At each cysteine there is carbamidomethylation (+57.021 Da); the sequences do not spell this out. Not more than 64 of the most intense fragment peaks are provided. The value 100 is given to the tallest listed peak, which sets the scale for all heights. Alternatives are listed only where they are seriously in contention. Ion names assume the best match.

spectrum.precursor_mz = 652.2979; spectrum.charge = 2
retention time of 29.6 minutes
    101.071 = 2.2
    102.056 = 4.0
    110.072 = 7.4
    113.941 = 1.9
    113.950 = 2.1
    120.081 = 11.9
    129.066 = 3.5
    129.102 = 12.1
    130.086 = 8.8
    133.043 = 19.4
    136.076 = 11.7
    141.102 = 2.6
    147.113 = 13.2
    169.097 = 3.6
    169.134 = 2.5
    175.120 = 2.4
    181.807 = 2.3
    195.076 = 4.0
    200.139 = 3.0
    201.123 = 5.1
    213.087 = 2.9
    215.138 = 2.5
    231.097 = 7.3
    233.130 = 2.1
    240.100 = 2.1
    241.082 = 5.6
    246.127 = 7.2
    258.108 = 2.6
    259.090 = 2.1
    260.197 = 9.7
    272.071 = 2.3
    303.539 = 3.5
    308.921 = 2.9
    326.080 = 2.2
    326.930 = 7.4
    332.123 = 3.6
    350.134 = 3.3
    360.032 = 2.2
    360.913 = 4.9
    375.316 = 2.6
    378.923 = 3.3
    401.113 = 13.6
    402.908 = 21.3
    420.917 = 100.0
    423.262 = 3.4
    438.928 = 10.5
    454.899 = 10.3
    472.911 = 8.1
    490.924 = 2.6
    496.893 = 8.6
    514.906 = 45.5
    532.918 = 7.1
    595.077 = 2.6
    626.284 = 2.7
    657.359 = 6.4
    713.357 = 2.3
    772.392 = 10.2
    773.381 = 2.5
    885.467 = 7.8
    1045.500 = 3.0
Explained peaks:
102.056 a1
120.081 F immonium
129.102 y1-H2O
130.086 y1-NH3
133.043 C(cam) immonium
136.076 Y immonium
147.113 y1
231.097 a2
241.082 b2-H2O
259.090 b2
260.197 y2
332.123 internal DSF-H2O
350.134 internal DSF
401.113 b3-H2O
423.262 y3
657.359 y5
772.392 y6
885.467 y7
1045.500 y8
Candidates, best first:
1. EECLDSFYLK: 99%
Modified residues: only the fixed ones; Formula: C58H86N12O20S; Theoretical neutral mass: 1302.5802 Da; Precursor mass error: +0.8 ppm; Matched intensity: 33%; Cleavages seen: 7 of 9; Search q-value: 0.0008; Source protein: Histidine kinase/HSP90-like ATPase domain-containing protein (H312_01324, A0A059F2Q7); Position in protein: 487-496; Species: Anncaliia algerae

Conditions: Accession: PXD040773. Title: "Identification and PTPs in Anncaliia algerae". The material is from Anncaliia algerae. Experimental condition: material: purified polar tubes from germinated spores; extract: total extract: 2.5% SDS with 100 mM DTT. Digest: trypsin. Fragmentation: HCD; instrument: Q Exactive HF.